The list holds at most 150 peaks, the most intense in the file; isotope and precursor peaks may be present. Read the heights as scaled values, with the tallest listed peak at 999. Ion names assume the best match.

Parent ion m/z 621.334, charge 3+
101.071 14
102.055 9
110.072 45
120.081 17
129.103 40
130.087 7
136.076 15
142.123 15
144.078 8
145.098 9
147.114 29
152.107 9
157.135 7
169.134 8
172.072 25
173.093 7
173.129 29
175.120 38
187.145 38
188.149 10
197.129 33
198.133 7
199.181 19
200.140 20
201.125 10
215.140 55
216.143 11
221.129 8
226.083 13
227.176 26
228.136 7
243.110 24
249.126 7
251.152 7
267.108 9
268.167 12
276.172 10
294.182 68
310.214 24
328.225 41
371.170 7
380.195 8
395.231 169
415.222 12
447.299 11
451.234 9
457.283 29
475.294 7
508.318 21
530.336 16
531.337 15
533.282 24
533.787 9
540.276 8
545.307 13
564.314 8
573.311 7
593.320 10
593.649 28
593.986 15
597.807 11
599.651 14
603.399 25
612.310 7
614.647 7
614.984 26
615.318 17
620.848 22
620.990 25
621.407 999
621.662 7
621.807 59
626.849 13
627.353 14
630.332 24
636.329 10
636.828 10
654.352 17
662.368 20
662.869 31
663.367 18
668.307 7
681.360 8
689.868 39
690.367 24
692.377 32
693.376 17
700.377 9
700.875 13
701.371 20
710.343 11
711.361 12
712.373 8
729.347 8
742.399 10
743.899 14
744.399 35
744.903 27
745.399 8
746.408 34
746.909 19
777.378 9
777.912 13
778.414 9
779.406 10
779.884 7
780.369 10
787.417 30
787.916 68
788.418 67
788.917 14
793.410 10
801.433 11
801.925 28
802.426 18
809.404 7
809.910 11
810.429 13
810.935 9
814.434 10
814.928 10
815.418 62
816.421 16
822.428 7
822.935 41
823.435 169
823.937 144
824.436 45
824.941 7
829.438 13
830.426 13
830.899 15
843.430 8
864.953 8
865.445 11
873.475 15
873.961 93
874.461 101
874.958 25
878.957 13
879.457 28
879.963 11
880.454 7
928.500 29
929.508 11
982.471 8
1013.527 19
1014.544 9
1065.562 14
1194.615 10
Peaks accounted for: y1 +R (175.120); y6 (573.311); y7 +G (630.332); y8 +A (701.371); y9 +N (815.418); y10 +I (928.500); y11 +H (1065.562); y11^2+ (533.282); y12 +E (1194.615); y12^2+ (597.807); y13^2+ +I (654.352); y14^2+ +A (689.868); y15^2+ +L (746.408); y16^2+ +Q (810.429); b2 +NG (172.072); b3 +A (243.110); b4 +Q (371.170); y14-NH3^2+ (681.360); y16-H2O^2+ (801.433); y16-NH3^2+ (801.925); b3-NH3 (226.083); b8-H2O (779.406); b13-H2O^2+ (636.329); a2 (144.078); GGI internal (228.136); IEH internal (380.195); AIEH internal (451.234); Imm-Q (101.071); Imm-E (102.055); Imm-H (110.072); y11^2+ isotope (533.787); b13-H2O^2+ isotope (636.828); y14^2+ isotope (690.367); y15^2+ isotope (746.909); y16-NH3^2+ isotope (802.426); y16^2+ isotope (810.935); y9 isotope (816.421); y10 isotope (929.508)
Proposed peptides: {"NGAQLAIEHINAGGGINGR": "90%"}
Theoretical neutral mass: 1860.9555 Da | Intensity explained: 16% | Bond coverage: 13 of 18 | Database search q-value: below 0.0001 | Source protein: Substrate-binding protein, putative (DVU_0738, Q72E41) | Position in protein: 50-68 | Species: Nitratidesulfovibrio vulgaris

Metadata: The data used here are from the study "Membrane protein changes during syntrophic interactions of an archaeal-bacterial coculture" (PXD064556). The study covers Nitratidesulfovibrio vulgaris str. Hildenborough and Methanococcus maripaludis S2. Experimental condition: material: whole cells; medium: CCMA medium, anaerobic, 37 °C; time: stationary phase. Protein cleavage by trypsin. For these measurements the instrument was Orbitrap Exploris 480 and fragmentation was done by HCD.